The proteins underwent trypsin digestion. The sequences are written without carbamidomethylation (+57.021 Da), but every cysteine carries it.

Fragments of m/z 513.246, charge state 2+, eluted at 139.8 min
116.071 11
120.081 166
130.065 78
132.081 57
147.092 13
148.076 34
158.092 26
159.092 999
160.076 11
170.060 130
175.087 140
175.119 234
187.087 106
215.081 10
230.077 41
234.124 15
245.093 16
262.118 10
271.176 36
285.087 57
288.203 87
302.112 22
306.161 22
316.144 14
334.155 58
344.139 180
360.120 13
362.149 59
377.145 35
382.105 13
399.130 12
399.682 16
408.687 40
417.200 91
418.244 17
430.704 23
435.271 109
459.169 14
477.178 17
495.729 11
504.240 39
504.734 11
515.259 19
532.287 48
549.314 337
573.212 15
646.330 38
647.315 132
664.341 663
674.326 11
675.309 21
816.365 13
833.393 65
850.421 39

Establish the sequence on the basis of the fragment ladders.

The neutral mass calculated from the precursor m/z 513.246 and charge 2+ is 1024.477 Da.

y ions: C-terminus first, starting mass water plus a proton (19.018):
y1 175.119: +156.101 = R
y2 288.203: +113.084 = L/I
y3 435.271: +147.068 = F
y4 549.314: +114.043 = N
y5 664.341: +115.027 = D
y6 850.421: +186.080 = W
From the last y ion up to MH+: 175.06 = F with the terminal +27.99

b series, read from the N-terminus, beginning at a proton (1.007):
b ion 362.149: +361.142 = a gap of unknown composition
b ion 477.178: +115.029 = D

The spectrum is assigned to (+27.99)-FWDNFLR, calculated mass 1024.477 Da. Caveat: nothing in these steps tells L from I.

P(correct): 85%
Ions assigned: y1 (175.119) | y2 (288.203) | y3 (435.271) | y4 (549.314) | y5 (664.341) | y6 (850.421) | b2 (362.149) | b3 (477.178) | y1-NH3 (158.092) | y2-NH3 (271.176) | y3-NH3 (418.244) | y4-NH3 (532.287) | y5-H2O (646.330) | y5-NH3 (647.315) | y6-NH3 (833.393) | y6-NH3(2+) (417.200) | b2-H2O (344.139) | b3-H2O (459.169) | b4-H2O (573.212) | a1 (148.076) | a2 (334.155) | prec-H2O(2+) (504.240) | prec-NH3(2+) (504.734) | DN internal (230.077) | NF-CO internal (234.124) | NF internal (262.118) | WD internal (302.112) | DNF internal (377.145) | imm F (120.081) | imm W (159.092)